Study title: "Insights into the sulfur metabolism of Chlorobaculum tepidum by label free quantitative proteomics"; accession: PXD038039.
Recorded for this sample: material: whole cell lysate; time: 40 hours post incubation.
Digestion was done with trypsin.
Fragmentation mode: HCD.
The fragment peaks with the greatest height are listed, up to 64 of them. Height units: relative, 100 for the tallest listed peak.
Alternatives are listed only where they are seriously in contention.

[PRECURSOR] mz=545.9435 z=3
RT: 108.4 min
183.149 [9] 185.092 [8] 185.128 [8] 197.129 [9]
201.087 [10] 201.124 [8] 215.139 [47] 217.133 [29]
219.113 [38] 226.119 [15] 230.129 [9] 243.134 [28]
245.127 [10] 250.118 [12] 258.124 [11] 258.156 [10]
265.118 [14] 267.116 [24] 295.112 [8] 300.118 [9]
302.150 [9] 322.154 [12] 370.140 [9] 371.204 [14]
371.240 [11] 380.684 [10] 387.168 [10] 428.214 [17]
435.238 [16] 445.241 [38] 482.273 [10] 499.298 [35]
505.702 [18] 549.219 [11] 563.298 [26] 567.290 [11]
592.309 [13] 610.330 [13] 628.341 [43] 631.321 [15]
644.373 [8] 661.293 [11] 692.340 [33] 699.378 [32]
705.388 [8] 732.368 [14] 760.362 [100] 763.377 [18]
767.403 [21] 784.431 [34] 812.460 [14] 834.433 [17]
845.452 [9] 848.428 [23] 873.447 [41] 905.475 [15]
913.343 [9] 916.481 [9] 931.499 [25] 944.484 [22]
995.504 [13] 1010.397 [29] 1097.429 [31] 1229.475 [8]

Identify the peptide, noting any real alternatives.
VDRPYELAEQLM(ox)R
Confidence in the match: 99%

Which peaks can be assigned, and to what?
m/z 226.119: b4-NH3^2
m/z 258.156: y2-CH4SO
m/z 322.154: y2
m/z 371.204: b3
m/z 371.240: y3-CH4SO
m/z 380.684: b6^2
m/z 435.238: y3
m/z 499.298: y4-CH4SO
m/z 563.298: y4
m/z 628.341: y5-CH4SO
m/z 631.321: b5
m/z 692.340: y5
m/z 699.378: y6-CH4SO
m/z 732.368: a6
m/z 760.362: b6
m/z 763.377: y6
m/z 812.460: y7-CH4SO
m/z 845.452: a7
m/z 873.447: b7
m/z 944.484: b8